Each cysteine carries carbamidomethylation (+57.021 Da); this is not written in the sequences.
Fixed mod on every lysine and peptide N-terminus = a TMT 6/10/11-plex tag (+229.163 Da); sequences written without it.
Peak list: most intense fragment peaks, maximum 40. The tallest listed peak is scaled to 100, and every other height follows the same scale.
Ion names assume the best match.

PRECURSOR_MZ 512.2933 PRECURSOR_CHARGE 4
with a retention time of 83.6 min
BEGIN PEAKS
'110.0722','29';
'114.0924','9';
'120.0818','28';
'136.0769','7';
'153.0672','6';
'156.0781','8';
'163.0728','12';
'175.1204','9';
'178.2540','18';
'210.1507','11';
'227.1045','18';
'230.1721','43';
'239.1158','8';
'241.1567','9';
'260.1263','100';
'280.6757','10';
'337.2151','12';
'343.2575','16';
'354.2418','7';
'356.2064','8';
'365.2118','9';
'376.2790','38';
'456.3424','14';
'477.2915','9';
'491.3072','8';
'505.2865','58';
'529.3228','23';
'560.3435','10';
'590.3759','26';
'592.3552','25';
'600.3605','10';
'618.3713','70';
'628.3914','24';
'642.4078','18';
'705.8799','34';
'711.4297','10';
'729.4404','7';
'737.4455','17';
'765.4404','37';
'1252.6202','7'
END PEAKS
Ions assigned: {"y1 +K": 376.28, "y2 +D": 491.31, "y3 +T": 592.36, "y4 2+ +H": 365.21, "b1 +L": 343.26, "b2 +L": 456.34, "b4 +GE": 642.41, "b5 +S": 729.44, "y4-H2O 2+": 356.21, "b5-H2O": 711.43, "imm(H)": 110.07, "intact tag": 230.17}
Rank 1: LLGESM(ox)QVLTHTDK, probability 98%
Elemental formula: C83[13C]8H154N20[15N]2O28S; Calculated monoisotopic mass: 2045.1233 Da; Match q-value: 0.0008; Protein match: Threonine synthase (Dhaf_3053, B8G015); Species: Desulfitobacterium hafniense; Observed mass: 2045.144 Da; Cleavage: one end was not made by the enzyme

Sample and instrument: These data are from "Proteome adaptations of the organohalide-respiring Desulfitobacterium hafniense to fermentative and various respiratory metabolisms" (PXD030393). The biological material was derived from Desulfitobacterium hafniense DCB-2. The sample: strain: DCB-2; material: cells; extract: OFF-Gel peptide fraction; fraction: 05. The proteins underwent trypsin digestion. Instrument: Orbitrap Fusion Lumos, HCD.